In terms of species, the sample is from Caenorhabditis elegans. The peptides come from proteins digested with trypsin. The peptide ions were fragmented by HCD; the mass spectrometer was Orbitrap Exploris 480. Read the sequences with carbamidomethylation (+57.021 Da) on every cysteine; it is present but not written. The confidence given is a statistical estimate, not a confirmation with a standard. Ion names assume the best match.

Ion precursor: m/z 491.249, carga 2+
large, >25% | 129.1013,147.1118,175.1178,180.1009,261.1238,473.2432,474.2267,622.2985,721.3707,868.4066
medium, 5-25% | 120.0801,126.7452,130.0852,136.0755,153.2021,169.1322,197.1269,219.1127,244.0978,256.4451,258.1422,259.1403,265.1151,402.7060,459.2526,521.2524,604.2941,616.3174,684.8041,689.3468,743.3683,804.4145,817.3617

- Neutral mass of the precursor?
  980.483 Da, from (m/z − 1.00728) × 2.

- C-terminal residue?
  Lysine, written K.

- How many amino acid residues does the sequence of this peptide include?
  Number of residues: 9.

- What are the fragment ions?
  129.10 (y1-H2O), 130.09 (y1-NH3), 147.11 (y1), 197.13 (b2-CH4SO), 258.14 (y2-H2O), 261.12 (b2), 521.25 (y5), 604.29 (y6-H2O), 622.30 (y6), 721.37 (y7), 817.36 (b8-H2O), 868.41 (y8)

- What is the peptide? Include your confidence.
  IM(+15.99)VTGTSEK (confidence 0.99)

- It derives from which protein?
  Deoxyribonuclease TATDN1 (crn-2, G5EG18), residues 37 to 45.

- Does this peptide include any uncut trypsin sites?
  No.

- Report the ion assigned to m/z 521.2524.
  The peak at m/z 521.2524 belongs to y5, i.e. the last 5 residues (GTSEK), charge 1+.

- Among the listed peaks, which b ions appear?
  b2.